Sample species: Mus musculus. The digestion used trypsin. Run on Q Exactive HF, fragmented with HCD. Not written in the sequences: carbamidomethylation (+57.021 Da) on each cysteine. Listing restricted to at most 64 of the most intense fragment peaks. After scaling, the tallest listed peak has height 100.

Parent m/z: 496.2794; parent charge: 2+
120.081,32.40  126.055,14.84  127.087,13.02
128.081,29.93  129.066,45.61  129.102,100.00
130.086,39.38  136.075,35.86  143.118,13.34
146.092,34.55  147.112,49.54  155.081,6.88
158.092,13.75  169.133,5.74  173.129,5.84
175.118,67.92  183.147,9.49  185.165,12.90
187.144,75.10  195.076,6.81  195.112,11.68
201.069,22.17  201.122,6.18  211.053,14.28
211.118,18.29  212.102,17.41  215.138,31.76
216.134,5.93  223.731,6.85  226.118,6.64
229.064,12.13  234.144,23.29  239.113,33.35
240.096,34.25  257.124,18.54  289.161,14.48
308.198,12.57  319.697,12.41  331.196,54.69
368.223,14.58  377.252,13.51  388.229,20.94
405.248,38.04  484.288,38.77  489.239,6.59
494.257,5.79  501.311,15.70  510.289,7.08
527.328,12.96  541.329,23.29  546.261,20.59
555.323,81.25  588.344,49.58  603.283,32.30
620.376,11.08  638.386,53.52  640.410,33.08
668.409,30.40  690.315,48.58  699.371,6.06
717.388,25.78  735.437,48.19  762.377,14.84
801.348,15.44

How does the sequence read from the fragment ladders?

The precursor ion at m/z 496.2794 carries charge 2+, so its neutral mass is 990.544 Da.

Reading the y ions from the C-terminus, with water plus a proton (19.018) as the start:
y1 147.112: +128.094 = K
y2 234.144: +87.032 = S
y3 331.196: +97.052 = P
y5 541.329: +210.133 = possibly L/I + P
y6 638.386: +97.057 = P
y7 735.437: +97.051 = P
Step from the final y ion to the whole peptide (MH+): 256.11 = tentatively Q + Q

Result: <gap 256.11>PP<gap 210.133>PSK, incomplete where a mass is shown.

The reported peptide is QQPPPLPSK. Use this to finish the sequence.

256.11: QQ, 256.117 by calculation
210.133: PL, 210.137 by calculation
Whole peptide: calculated 990.550 Da, measured 990.544.

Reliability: confident
Interpreted peaks:
ion	m/z
y1+	147.11
y2+	234.14
y3+	331.20
y5+	541.33
y6+	638.39
y6++	319.70
y7+	735.44
y7++	368.22
b2+	257.12
y1-H2O+	129.10
y1-NH3+	130.09
y2-H2O+	216.13
y6-H2O+	620.38
b2-H2O+	239.11
b2-NH3+	240.10
int PPL	308.20
int PPPL	405.25